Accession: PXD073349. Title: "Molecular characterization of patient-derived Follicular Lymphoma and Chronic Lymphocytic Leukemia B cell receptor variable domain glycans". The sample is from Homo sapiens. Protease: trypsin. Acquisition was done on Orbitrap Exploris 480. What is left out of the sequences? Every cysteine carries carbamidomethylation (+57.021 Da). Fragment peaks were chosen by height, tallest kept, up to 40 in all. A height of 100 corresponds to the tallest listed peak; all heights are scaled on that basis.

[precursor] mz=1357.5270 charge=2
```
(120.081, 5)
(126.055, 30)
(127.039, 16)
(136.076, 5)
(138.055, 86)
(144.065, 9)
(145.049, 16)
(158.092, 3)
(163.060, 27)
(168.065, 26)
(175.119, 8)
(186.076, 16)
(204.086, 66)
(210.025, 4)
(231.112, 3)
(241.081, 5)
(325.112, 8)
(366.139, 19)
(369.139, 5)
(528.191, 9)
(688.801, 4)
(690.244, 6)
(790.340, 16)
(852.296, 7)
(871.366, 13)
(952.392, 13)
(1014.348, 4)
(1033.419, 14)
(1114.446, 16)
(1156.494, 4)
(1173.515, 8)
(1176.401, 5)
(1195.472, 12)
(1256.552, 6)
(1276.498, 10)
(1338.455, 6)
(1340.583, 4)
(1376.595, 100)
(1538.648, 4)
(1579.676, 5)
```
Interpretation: none found
Observed mass: 2713.039 Da